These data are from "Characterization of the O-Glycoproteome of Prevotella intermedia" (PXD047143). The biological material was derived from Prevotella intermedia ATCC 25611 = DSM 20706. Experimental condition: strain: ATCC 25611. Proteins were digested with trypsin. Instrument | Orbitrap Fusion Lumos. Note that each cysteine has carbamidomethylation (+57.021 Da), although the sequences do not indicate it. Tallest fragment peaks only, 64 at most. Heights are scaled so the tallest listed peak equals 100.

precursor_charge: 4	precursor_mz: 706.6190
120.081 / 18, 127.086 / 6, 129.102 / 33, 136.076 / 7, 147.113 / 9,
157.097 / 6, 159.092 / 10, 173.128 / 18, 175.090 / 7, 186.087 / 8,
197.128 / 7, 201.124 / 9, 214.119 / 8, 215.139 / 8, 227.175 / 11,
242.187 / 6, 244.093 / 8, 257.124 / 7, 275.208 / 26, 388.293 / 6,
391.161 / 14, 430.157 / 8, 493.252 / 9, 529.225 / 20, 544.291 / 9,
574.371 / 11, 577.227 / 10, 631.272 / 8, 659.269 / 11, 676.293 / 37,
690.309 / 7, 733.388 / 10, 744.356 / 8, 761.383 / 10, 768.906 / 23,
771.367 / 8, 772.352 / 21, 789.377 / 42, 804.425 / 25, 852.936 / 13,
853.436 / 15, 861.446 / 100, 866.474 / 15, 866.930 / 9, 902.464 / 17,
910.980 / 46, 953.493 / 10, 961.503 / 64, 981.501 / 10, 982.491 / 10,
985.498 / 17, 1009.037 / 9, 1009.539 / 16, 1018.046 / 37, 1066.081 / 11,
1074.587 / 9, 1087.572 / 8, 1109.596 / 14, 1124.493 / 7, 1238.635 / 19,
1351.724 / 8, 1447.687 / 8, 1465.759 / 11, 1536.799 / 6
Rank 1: VGENEFILTVNAANIEKDYEWIKK
Conf.: 0.99
Error: -0.8 ppm
Explained intensity: 88%
Backbone bonds with an ion: 19 of 23
Protein: Aminomethyltransferase (gcvT, A0A246ET92)
Position in protein: 104-127
Protein's organism: Prevotella intermedia
Observed mass: 2822.447 Da
Fragment matches: 120.081: imm F | 129.102: a2 | 136.076: imm Y | 147.113: y1 | 157.097: b2 | 159.092: imm W | 173.128: internal-TV-CO | 186.087: internal-NA | 197.128: internal-LT-H2O | 201.124: internal-TV | 214.119: internal-VN | 215.139: internal-LT | 227.175: internal-IL | 242.187: internal-IK | 244.093: internal-EN | 257.124: internal-NAA | 275.208: y2 | 388.293: y3 | 391.161: internal-NEF | 430.157: internal-GENE | 529.225: b5 | 574.371: y4 | 659.269: b6-NH3 | 676.293: b6 | 733.388: y11++ | 761.383: a7 | 768.906: y12++ | 771.367: b7-H2O | 772.352: b7-NH3 | 789.377: b7 | 804.425: y13++ | 852.936: y14-NH3++ | 853.436: y14-NH3++ 13C | 861.446: y14++ | 866.474: y6 | 902.464: b8 | 910.980: y15++ | 961.503: y16++ | 981.501: y7 | 985.498: b9-H2O | 1009.037: y17-H2O++ | 1009.539: y17-NH3++ | 1018.046: y17++ | 1066.081: y18-NH3++ | 1074.587: y18++ | 1109.596: y8 | 1238.635: y9 | 1351.724: y10 | 1465.759: y11 | 1536.799: y12